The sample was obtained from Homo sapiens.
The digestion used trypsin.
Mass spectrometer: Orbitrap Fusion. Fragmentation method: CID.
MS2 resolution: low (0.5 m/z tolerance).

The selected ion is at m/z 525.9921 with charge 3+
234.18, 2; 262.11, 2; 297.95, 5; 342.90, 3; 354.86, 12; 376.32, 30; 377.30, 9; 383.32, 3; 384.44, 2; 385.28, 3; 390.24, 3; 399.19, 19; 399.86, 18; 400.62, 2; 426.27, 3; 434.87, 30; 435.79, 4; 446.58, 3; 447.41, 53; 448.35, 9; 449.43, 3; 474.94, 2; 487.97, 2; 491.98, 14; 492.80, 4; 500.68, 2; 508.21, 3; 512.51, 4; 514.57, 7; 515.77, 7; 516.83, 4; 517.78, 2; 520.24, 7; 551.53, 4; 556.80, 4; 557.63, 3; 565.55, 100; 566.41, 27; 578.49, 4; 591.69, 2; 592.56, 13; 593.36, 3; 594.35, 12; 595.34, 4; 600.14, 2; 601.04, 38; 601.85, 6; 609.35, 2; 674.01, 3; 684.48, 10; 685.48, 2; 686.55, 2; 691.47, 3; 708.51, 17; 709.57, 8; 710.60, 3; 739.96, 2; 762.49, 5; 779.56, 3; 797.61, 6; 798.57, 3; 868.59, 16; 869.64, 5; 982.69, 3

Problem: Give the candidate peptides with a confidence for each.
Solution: [TMT6plex]-VIQNLANFAK[TMT6plex]
Posterior probability: 99%
Other possibilities: none in contention

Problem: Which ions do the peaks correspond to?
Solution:
354.86 → y4++
376.32 → y1
377.30 → y1 isotope
399.19 → b5++
434.87 → b6++
447.41 → y2
448.35 → y2 isotope
491.98 → b7++
565.55 → b8++
594.35 → y3
595.34 → y3 isotope
601.04 → b9++
684.48 → b4
685.48 → b4 isotope
691.47 → y4-NH3
708.51 → y4
709.57 → y4 isotope
762.49 → y5-NH3
797.61 → b5
798.57 → b5 isotope
868.59 → b6
869.64 → b6 isotope
982.69 → b7

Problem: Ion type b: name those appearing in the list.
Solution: b4, b5, b6, b7, b8 and b9.

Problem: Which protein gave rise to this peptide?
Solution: Ras GTPase-activating protein nGAP (RASAL2, Q9UJF2), residues 513 to 522.

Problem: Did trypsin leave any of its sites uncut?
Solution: None.

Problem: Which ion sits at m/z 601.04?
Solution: m/z: 601.04 | Ion: b9++ | Description: the first 9 residues (VIQNLANFA), charge 2+